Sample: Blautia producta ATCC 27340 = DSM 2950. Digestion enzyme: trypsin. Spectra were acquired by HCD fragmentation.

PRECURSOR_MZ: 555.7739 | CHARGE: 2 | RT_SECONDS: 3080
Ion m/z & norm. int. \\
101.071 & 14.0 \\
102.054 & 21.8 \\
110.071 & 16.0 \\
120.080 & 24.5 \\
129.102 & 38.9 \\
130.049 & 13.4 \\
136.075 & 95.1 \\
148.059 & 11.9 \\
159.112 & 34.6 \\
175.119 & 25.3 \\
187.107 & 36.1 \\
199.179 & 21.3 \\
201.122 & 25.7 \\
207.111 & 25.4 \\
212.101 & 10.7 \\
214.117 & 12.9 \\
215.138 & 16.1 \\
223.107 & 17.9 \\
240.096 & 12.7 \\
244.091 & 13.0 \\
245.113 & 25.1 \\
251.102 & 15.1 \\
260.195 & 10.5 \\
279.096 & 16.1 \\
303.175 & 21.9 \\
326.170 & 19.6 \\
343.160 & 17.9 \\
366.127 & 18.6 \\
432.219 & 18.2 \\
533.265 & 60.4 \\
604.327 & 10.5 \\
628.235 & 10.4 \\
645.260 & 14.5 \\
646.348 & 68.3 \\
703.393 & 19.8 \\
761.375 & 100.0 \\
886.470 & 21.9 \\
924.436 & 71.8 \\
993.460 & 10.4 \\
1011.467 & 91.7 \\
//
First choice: VSYDLTEGAR (prob. 99%)
Modified residues: none
Molecular formula: C47H75N13O18
Calculated mass: 1109.5353 Da
Precursor error: -1.8 ppm
Share of listed intensity explained: 65%
Bond coverage: 8 of 9
Organism: Blautia producta
Neutral mass: 1109.533 Da
Termini: one end was not made by the enzyme
Order not fixed by the main ion series: G8-A9
Assignments: 175.119 (y1+ +R), 303.175 (y3+ +GA), 432.219 (y4+ +E), 533.265 (y5+ +T), 646.348 (y6+ +L), 761.375 (y7+ +D), 924.436 (y8+ +Y), 1011.467 (y9+ +S), 187.107 (b2+ +VS), 993.460 (y9-H2O+), 159.112 (a2+), 215.138 (int. LT), 223.107 (int. SY-CO), 251.102 (int. SY), 279.096 (int. YD), 366.127 (int. SYD), 102.054 (imm(E)), 136.075 (imm(Y))